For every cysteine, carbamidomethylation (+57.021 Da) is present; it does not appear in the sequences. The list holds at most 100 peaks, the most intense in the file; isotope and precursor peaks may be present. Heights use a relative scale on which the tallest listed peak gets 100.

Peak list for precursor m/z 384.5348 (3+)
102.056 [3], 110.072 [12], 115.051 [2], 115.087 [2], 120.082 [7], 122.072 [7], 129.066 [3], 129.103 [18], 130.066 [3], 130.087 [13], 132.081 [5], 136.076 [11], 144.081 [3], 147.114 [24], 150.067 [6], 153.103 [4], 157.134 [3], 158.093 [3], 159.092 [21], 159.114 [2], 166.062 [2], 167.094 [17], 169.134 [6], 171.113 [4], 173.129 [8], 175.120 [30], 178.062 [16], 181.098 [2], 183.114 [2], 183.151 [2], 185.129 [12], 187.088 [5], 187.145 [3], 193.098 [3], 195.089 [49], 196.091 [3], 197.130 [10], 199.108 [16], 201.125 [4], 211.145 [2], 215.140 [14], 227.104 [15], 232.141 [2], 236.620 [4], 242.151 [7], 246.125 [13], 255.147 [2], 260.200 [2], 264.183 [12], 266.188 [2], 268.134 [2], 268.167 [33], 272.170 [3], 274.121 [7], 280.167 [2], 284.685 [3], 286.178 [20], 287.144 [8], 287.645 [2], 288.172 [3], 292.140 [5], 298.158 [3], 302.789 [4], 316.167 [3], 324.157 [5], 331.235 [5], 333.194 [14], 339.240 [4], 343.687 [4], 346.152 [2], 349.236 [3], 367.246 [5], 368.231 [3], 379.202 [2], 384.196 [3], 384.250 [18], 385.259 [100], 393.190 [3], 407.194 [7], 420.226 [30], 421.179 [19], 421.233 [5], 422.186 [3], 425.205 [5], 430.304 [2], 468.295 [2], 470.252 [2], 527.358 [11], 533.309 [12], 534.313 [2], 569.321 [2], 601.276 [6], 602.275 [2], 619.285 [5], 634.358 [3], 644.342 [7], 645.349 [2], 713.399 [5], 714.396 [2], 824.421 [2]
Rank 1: GHPEPTISWK - confident
Modifications: none
Error: +4.7 ppm
Bond coverage: 8 of 9
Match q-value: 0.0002
Neutral mass: 1150.583 Da
Explained peaks: immonium E = 102.056; immonium H = 110.072; y1-H2O = 129.103; y1-NH3 = 130.087; y1 = 147.114; immonium W = 159.092; a2 = 167.094; b2 = 195.089; b2 iso1 = 196.091; b3 = 292.140; y2-NH3 = 316.167; int. PEP = 324.157; y2 = 333.194; a4 = 393.190; y3 = 420.226; b4 = 421.179; y3 iso1 = 421.233; b4 iso1 = 422.186; int. PEPT = 425.205; y8-H2O(2+) = 470.252; y4 = 533.309; y4 iso1 = 534.313; b6-H2O = 601.276; b6-H2O iso1 = 602.275; b6 = 619.285; y5 = 634.358; y6-H2O = 713.399; y6-H2O iso1 = 714.396

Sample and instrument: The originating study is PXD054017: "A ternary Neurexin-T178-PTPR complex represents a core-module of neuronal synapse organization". Species listed for the study: Mus musculus and Rattus norvegicus. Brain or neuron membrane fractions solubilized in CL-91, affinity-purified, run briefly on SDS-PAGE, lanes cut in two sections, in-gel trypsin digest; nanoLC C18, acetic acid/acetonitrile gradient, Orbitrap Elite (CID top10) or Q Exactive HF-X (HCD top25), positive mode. Digestion was done with trypsin. Acquired with HCD fragmentation.